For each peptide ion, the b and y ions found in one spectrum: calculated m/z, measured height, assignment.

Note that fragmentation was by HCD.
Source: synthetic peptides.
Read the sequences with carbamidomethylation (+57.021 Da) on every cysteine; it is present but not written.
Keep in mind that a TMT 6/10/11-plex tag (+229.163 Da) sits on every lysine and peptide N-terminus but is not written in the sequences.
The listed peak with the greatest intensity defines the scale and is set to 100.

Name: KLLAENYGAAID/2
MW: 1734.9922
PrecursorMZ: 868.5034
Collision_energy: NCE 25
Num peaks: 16
247.129 2 y2
564.363 5 b6++
587.428 1 b1
645.895 11 b7++
674.405 13 b8++
700.512 1 b2
709.924 48 b9++
745.443 100 b10++
801.985 40 b11++
813.596 2 b3
884.633 1 b4
1013.676 2 b5
1127.719 2 b6
1290.782 1 b7
1418.841 2 b9
1489.878 1 b10

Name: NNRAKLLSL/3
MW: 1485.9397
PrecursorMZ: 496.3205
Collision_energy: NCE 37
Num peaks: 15
132.102 55 y1
219.134 100 y2
307.682 65 b3++
332.218 15 y3
344.213 40 b1
445.302 25 y4
515.353 20 y7++
521.830 15 b5++
572.374 25 y8++
578.372 35 b6++
634.914 10 b7++
678.430 10 b8++
685.394 20 b4
802.560 15 y5
873.597 20 y6

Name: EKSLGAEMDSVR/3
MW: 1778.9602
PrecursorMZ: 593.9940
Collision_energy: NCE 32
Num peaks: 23
175.119 32 y1
274.187 3 y2
358.739 7 b2++
359.213 4 b1
361.219 54 y3
402.255 12 b3++
458.797 15 b4++
476.246 2 y4
487.308 9 b5++
522.826 11 b6++
587.348 35 b7++
607.287 8 y5
652.868 9 b8++
710.381 100 b9++
711.385 33 y11++
736.329 3 y6
753.897 32 b10++
803.432 13 b11++
807.367 3 y7
864.388 14 y8
973.608 1 b5
977.472 4 y9
1064.504 4 y10

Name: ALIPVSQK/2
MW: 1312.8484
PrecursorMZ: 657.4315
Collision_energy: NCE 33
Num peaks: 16
301.207 40 b1
376.276 16 y1
394.247 4 y5++
414.291 100 b2
450.789 1 y6++
504.334 8 y2
527.375 90 b3
591.366 23 y3
624.428 1 b4
690.435 5 y4
723.497 6 b5
787.488 99 y5
810.529 2 b6
900.572 10 y6
938.587 1 b7
1013.656 6 y7

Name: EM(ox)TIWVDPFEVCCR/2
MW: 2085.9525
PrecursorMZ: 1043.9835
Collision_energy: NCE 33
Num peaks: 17
175.119 4 y1
335.150 2 y2
359.213 10 b1
495.180 3 y3
506.248 3 b2
594.249 8 y4
607.296 6 b3
720.380 9 b4
723.291 1 y5
906.459 5 b5
967.412 100 y7
1005.528 4 b6
1082.439 6 y8
1120.555 19 b7
1181.508 3 y9
1367.587 6 y10
1480.671 3 y11

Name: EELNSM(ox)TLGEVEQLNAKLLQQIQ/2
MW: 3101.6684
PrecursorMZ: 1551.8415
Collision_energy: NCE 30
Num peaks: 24
147.076 17 y1
359.213 53 b1
488.255 87 b2
516.278 13 y4
601.339 77 b3
715.382 100 b4
802.414 45 b5
949.450 55 b6
1050.497 51 b7
1099.704 47 y7
1163.582 75 b8
1170.741 58 y8
1181.122 45 b17++
1220.603 23 b9
1237.664 49 b18++
1284.784 64 y9
1294.206 36 b19++
1349.646 43 b10
1397.868 34 y10
1422.265 17 b21++
1448.714 32 b11
1525.926 26 y11
1577.757 25 b12
1654.969 15 y12

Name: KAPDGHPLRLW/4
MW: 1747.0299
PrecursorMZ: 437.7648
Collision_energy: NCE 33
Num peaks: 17
205.097 3 y1
294.218 2 b1++
318.181 1 y2
329.736 8 b2++
342.713 43 y5++
355.547 5 b6+++
411.243 1 y6++
435.776 95 b4++
439.753 5 y7++
464.287 100 b5++
474.282 8 y3
477.626 1 b9+++
532.816 20 b6++
587.366 18 y4
658.465 1 b2
684.419 55 y5
927.566 1 b5

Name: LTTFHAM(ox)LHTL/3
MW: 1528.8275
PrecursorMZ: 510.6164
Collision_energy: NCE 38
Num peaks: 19
132.102 15 y1
233.150 37 y2
343.254 18 b1
370.208 15 y3
415.242 78 b5++
419.716 3 y7++
444.302 26 b2
450.761 84 b6++
524.278 100 b7++
545.350 92 b3
580.820 19 b8++
630.328 2 y5
692.418 95 b4
701.365 6 y6
829.477 10 b5
838.424 2 y7
900.514 6 b6
1047.549 2 b7
1160.634 1 b8